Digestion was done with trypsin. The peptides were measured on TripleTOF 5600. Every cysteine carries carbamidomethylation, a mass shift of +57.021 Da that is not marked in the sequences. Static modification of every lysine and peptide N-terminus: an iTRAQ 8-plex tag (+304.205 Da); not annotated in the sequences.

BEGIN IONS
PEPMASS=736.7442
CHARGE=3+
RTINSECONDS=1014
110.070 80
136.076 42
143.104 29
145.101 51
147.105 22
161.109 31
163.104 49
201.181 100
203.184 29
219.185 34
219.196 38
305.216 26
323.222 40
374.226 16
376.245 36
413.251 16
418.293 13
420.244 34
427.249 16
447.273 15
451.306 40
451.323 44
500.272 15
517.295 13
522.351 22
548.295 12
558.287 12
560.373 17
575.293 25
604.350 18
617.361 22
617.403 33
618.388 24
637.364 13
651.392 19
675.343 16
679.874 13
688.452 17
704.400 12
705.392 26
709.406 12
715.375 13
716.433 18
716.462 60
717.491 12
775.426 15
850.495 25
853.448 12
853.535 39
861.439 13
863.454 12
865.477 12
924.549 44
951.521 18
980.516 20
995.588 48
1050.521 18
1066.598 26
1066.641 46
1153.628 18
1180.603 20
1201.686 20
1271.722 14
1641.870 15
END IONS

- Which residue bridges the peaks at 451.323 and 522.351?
  Gap of 71.028 observed, consistent with residue mass 71.037 for alanine (A).

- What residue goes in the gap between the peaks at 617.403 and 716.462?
  Measured gap 99.059 versus residue mass 99.068: a match to valine (V).

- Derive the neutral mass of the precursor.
  First m/z − 1.00728, then × 3: 2207.211 Da.

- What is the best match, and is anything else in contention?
  AALGVHAAAYEAAADAK, 99%

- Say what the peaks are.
  imm(H) 110.07
imm(Y) 136.08
cleaved tag 305.22
b1 376.25
y1 451.32
y2 522.35
b3 560.37
b4 617.40
b11++ 679.87
b5 716.46
y6 850.50
b6 853.54
b7 924.55
b8 995.59
b9 1066.64

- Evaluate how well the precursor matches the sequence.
  Computed m/z 736.7459, giving -2.4 ppm error.

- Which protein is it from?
  Asparagine synthetase [glutamine-hydrolyzing] (Ahy_B09g098235, A0A444XRE2), residues 553 to 569 (other genes whose proteins hold it: 2).